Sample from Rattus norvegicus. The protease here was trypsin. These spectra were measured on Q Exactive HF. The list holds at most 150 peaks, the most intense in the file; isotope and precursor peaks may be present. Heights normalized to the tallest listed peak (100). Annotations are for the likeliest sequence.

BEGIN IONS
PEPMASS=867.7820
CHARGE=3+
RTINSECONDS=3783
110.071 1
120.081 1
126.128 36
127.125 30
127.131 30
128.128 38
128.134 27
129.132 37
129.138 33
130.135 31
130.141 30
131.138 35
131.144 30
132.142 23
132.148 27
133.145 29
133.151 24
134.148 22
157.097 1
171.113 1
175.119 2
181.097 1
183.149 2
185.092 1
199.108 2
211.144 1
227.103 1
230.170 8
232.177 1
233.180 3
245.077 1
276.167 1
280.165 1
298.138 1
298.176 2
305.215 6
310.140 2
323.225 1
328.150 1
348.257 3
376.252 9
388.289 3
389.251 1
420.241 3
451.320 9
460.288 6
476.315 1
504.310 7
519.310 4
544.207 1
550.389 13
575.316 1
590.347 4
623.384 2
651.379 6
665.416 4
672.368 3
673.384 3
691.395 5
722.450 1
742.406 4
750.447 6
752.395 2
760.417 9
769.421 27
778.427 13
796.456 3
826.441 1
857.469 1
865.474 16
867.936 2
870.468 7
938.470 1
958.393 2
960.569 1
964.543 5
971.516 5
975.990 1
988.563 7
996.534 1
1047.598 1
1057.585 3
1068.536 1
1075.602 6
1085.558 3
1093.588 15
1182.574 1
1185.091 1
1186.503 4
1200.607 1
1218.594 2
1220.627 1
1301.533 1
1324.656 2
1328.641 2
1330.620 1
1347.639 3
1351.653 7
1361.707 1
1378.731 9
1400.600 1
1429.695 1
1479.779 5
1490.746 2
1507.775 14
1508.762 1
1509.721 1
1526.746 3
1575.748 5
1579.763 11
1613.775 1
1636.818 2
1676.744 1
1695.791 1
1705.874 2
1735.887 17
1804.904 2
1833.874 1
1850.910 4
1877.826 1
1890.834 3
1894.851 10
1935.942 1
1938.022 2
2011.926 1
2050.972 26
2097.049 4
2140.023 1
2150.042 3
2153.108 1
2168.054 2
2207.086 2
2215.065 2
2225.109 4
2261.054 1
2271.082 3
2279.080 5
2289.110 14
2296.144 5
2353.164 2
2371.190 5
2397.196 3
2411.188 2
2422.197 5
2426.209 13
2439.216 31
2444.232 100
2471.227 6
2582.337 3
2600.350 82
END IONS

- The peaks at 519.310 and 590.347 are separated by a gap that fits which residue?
  Difference 71.037, in line with alanine (A) (residue mass 71.037).

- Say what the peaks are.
  126.128 is tag reporter, 127.125 is tag reporter, 127.131 is tag reporter, 128.128 is tag reporter, 128.134 is tag reporter, 129.132 is tag reporter, 129.138 is tag reporter, 130.135 is tag reporter, 130.141 is tag reporter, 131.138 is tag reporter, 131.144 is tag reporter, 132.142 is tag reporter, 132.148 is tag reporter, 133.145 is tag reporter, 133.151 is tag reporter, 134.148 is tag reporter, 175.119 is y1, 276.167 is y2, 305.215 is cleaved tag, 389.251 is y3, 420.241 is b1, 460.288 is y4, 519.310 is b2, 575.316 is y5, 590.347 is b3, 672.368 is y6, 673.384 is b4-H2O, 691.395 is b4, 752.395 is y7-NH3, 760.417 is b5-H2O, 769.421 is y7, 778.427 is b5, 857.469 is b6-H2O, 870.468 is y8, 960.569 is a7, 971.516 is y9, 988.563 is b7, 1047.598 is a8, 1057.585 is b8-H2O, 1068.536 is y10-NH3, 1075.602 is b8, 1085.558 is y10, 1182.574 is y11-NH3, 1328.641 is y12, 1429.695 is y13, 1509.721 is y14-NH3, 1526.746 is y14, 1613.775 is y15

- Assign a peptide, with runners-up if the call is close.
  (tmtpro)-DVATSPISPTENNTTPPDALTR (almost certain)

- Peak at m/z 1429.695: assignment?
  Assignment for m/z 1429.695: y13, i.e. the last 13 residues (TENNTTPPDALTR), charge 1+.

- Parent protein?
  Serine/threonine-protein kinase PAK 1 (Pak1, P35465), residues 215 to 236.

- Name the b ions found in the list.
  b1, b2, b3, b4, b5, b7 and b8.